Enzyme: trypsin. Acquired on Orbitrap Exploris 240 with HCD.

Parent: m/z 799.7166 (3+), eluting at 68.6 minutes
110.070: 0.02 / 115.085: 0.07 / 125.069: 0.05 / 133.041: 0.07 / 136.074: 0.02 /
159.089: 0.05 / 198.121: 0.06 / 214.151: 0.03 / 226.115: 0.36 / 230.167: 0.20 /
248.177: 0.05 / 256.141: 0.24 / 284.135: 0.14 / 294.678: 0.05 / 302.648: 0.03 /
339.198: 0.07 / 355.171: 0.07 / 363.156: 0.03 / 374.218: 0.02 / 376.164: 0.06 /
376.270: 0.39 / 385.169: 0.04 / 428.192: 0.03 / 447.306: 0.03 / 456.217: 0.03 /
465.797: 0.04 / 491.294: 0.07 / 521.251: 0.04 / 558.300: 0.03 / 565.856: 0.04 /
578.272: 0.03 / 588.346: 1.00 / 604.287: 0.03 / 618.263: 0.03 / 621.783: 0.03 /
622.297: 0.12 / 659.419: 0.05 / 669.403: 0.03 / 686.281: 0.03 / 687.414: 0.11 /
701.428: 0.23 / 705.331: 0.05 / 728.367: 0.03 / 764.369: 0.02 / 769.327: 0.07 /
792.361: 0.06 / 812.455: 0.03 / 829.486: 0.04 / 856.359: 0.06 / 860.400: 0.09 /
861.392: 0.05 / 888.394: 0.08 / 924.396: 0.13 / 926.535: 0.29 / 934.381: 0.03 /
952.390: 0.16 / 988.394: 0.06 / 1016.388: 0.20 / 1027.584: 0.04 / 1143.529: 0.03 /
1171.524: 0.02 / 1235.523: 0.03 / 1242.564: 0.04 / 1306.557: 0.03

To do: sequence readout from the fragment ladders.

With m/z 799.7166 and charge 3+, the precursor has a neutral mass of 2396.128 Da.

y ions read from the C-terminal end; the starting point is water plus a proton (19.018):
y1 376.270: +357.252 = K(+229.16)
y2 491.294: +115.024 = D
y3 588.346: +97.052 = P
y4 701.428: +113.082 = L/I
y5 829.486: +128.058 = Q
y6 926.535: +97.049 = P
y7 1027.584: +101.049 = T
From the final y ion to the whole peptide (MH+): 1369.55 = an unresolved gap

Here is the b series, read from the N-terminus and starting from a proton (1.007):
b2 374.218: +373.211 = a gap consistent with G + S, after taking off the terminal +229.16
b3 521.251: +147.033 = M(+15.99)
b4 622.297: +101.046 = T
b5 769.327: +147.030 = M(+15.99)
b6 856.359: +87.032 = S
b7 1016.388: +160.029 = C(+57.02)

Given the precursor mass, the b ion at 1016.388 and the y ion at 1027.584 break bonds that are 354.17 apart: an unresolved gap

What the steps support is [373.211 Da]M(ox)TM(ox)SC(cam)[354.17 Da]TPQLPDK(tmt); they leave the rest open. I and L are not distinguished.

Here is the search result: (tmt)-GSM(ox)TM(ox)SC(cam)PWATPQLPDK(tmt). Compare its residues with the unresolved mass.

(tmt)-GS accounts for the 373.211 gap (calc. 373.216).
PWA accounts for the 354.17 gap (calc. 354.169).
The peptide's calculated mass is 2396.158 Da.

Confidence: 0.99
Ions assigned: 588.346 y(3), 376.270 y(1), 226.115 internal PQ, 926.535 y(6), 256.141 internal PW-CO, 701.428 y(4), 1016.388 b(7), 230.167 whole tag, 952.390 b(7)-CH4SO, 284.135 internal PW, 622.297 b(4), 133.041 Imm-C(cam), 339.198 internal PQL, 355.171 internal PWA, 491.294 y(2), 769.327 b(5), 198.121 internal PQ-CO, 856.359 b(6), 792.361 b(6)-CH4SO, 988.394 a(7), 705.331 b(5)-CH4SO, 159.089 Imm-W, 294.678 y(3)++, 1027.584 y(7), 829.486 y(5), 521.251 b(3), 812.455 y(5)-NH3, 1235.523 b(9)-CH4SO, 456.217 internal PWAT, 604.287 b(4)-H2O, 558.300 b(4)-CH4SO, 1306.557 b(10)-CH4SO, 374.218 b(2)